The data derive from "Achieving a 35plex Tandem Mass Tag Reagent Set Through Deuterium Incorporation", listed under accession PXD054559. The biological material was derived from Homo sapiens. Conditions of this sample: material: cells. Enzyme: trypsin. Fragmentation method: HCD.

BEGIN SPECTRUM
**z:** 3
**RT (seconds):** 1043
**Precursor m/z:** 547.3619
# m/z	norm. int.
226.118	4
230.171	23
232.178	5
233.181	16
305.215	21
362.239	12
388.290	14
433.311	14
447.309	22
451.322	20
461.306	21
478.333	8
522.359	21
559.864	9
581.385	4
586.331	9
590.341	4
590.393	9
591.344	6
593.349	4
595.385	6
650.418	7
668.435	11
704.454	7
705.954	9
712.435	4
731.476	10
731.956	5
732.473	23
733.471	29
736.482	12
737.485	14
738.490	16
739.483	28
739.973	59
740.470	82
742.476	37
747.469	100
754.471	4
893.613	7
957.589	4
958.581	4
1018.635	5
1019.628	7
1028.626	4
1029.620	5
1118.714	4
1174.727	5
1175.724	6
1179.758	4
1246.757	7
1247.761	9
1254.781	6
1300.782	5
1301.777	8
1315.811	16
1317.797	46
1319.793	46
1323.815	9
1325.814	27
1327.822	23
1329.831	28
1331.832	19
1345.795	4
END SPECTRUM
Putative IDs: {"(tmtpro)-GVK(tmtpro)PQAK(tmtpro)": "99%"}
Modified residues: a TMTpro tag on the N-terminus, a TMTpro tag on K3 and a TMTpro tag on K7
Elemental formula: C56[13C]21H133N13[15N]6O18
Precursor error: +2.2 ppm
Bond coverage: 6 of 6
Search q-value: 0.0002
From protein: Nucleolar and coiled-body phosphoprotein 1 (NOLC1, Q14978)
Residues the ladder does not order: none
Interpreted peaks: y1 = 451.322; y2 = 522.359; y3 = 650.418; y4 = 747.469; y5^2 = 590.393; b1 = 362.239; b2 = 461.306; b3 = 893.613; b3^2 = 447.309; b5 = 1118.714; b5^2 = 559.864; b6^2 = 595.385; a2 = 433.311; cleaved tag = 305.215